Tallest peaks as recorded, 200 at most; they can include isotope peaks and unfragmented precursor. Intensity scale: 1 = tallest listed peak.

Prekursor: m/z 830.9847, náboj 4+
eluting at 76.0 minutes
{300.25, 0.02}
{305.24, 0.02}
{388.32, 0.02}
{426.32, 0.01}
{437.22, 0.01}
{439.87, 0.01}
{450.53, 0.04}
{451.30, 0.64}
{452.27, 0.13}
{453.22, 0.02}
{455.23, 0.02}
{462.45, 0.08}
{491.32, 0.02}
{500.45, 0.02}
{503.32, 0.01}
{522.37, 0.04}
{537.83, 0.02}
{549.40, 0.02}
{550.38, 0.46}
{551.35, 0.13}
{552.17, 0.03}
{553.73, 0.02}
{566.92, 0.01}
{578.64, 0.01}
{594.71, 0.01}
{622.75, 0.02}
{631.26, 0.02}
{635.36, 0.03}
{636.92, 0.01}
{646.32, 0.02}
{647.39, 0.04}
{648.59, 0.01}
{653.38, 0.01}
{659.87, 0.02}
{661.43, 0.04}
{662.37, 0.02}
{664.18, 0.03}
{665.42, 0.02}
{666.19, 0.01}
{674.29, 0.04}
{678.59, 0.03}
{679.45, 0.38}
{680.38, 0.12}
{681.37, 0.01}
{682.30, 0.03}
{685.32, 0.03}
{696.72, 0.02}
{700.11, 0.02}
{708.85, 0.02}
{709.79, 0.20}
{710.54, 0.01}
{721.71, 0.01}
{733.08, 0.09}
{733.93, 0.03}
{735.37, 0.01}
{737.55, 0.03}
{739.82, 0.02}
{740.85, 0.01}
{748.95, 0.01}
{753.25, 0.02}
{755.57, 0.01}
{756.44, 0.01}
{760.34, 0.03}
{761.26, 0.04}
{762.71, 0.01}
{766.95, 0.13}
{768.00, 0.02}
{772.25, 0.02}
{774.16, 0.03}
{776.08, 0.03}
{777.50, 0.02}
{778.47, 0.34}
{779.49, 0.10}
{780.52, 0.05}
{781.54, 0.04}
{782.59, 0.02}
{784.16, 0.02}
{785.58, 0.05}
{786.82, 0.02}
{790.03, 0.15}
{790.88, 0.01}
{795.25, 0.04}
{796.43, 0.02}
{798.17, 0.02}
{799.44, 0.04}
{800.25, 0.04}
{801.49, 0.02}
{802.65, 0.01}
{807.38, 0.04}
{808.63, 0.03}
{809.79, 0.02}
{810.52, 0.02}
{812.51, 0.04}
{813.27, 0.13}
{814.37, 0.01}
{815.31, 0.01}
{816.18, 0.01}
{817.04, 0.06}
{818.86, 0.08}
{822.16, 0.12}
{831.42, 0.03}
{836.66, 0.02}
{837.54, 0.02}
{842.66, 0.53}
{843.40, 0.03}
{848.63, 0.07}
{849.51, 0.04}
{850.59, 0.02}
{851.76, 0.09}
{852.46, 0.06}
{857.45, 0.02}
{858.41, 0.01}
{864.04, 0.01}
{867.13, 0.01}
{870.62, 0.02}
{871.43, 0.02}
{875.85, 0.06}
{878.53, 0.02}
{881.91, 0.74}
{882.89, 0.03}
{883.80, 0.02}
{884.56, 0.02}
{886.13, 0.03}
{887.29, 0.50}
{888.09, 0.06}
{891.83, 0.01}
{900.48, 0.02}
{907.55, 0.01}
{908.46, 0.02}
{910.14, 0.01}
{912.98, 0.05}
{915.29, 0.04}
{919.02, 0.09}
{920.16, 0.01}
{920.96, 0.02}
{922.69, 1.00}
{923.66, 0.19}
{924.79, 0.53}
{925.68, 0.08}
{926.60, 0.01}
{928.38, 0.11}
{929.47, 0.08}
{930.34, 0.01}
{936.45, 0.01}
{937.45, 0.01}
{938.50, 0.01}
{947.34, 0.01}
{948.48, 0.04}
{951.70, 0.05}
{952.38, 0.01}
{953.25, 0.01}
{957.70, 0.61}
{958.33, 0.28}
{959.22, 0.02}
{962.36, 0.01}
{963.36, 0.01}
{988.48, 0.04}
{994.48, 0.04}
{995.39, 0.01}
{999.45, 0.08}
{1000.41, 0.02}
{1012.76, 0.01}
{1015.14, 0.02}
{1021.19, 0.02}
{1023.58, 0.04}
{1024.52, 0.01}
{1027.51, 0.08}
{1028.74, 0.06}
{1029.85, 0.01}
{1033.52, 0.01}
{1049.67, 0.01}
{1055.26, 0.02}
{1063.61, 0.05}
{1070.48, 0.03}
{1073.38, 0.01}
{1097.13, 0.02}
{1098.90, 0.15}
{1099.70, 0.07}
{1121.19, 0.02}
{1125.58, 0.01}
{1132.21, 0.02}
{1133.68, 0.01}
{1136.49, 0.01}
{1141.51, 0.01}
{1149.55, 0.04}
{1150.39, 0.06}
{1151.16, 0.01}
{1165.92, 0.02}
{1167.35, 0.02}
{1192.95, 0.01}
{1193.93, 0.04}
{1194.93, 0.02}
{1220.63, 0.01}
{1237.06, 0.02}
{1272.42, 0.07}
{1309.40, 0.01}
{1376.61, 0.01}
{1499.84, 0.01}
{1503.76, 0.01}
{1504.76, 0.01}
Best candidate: (+304.21)-WK(+304.21)PLQGVGNLAAPNAATSSAVEVK(+304.21)
Est. probability: 99%
Modifications: a TMTpro tag on the N-terminus, a TMTpro tag on K2 and a TMTpro tag on K24; Elemental formula: C131[13C]21H249N33[15N]6O42; Calculated mass: 3319.9074 Da; Share of listed intensity explained: 36%; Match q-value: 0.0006; Organism: Homo sapiens; Precursor neutral mass: 3319.910 Da
Marked peaks: 451.30: y_1, 452.27: y_1 isotope, 462.45: b_2++, 550.38: y_2, 551.35: y_2 isotope, 661.43: y_3-H2O, 662.37: y_3-H2O isotope, 679.45: y_3, 680.38: y_3 isotope, 709.79: b_7++, 778.47: y_4, 779.49: y_4 isotope, 851.76: b_10++, 887.29: b_11++, 922.69: b_12++, 1023.58: y_7, 1024.52: y_7 isotope, 1063.61: b_15++, 1098.90: b_16++

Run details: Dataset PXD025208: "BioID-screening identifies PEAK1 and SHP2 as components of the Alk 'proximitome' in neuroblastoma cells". Organism of origin: Homo sapiens. Sample conditions: strain: neuroblastoma cell line expressing inducible ALK-BirA*; material: cells; extract: streptavidin pull-down of biotinylated proteins. Digestion of the proteins employed trypsin. The instrument in this experiment was Orbitrap Fusion Lumos; ions were fragmented by CID. Expect fragment mass errors of up to 0.5 m/z.